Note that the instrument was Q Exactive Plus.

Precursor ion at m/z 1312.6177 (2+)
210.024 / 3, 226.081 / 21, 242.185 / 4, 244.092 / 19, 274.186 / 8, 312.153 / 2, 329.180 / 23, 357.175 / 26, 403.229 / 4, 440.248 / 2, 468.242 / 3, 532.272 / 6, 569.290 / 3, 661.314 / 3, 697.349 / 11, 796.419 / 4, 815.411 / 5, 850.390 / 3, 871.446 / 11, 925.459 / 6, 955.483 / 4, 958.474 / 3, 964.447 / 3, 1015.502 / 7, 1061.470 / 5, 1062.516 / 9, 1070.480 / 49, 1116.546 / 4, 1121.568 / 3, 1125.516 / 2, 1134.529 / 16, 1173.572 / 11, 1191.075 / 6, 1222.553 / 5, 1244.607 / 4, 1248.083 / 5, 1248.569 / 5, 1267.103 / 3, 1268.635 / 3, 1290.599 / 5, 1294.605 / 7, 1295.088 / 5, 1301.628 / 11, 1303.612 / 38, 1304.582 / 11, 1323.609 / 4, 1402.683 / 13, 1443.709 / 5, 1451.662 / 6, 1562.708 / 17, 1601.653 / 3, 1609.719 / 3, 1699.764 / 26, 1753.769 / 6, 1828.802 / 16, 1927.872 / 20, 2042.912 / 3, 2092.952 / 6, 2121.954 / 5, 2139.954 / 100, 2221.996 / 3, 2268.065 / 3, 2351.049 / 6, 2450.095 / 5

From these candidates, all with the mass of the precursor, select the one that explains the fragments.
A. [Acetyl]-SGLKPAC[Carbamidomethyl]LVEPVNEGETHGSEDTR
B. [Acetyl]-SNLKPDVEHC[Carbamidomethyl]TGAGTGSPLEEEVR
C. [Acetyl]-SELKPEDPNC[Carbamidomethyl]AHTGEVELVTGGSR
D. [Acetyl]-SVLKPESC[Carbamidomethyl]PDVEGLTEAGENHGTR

Chosen: B ([Acetyl]-SNLKPDVEHC[Carbamidomethyl]TGAGTGSPLEEEVR).

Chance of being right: 0.99
Fragment matches: b2-H2O = 226.081; LK internal = 242.185; b2 = 244.092; y2 = 274.186; PDV internal = 312.153; a3 = 329.180; b3 = 357.175; y3 = 403.229; KPDV internal = 440.248; b4-NH3 = 468.242; y4 = 532.272; y5 = 661.314; b6 = 697.349; b7 = 796.419; y16 2+ = 850.390; y7 = 871.446; b8 = 925.459; y8 = 958.474; y18 2+ = 964.447; y9 = 1015.502; y20-H2O 2+ = 1061.470; b9 = 1062.516; y20 2+ = 1070.480; y10 = 1116.546; y21-H2O 2+ = 1125.516; y21 2+ = 1134.529; y11 = 1173.572; y22 2+ = 1191.075; b10 = 1222.553; y12 = 1244.607; y23 2+ = 1248.083; y23 2+ isotope = 1248.569; y13 = 1301.628; p-H2O 2+ = 1303.612; b11 = 1323.609; y14 = 1402.683; b13 = 1451.662; y15 = 1562.708; b15 = 1609.719; y16 = 1699.764; b17 = 1753.769; y17 = 1828.802; y18 = 1927.872; y19 = 2042.912; b20 = 2092.952; y20-H2O = 2121.954; y20 = 2139.954; b21 = 2221.996; y21 = 2268.065; b22 = 2351.049; b23 = 2450.095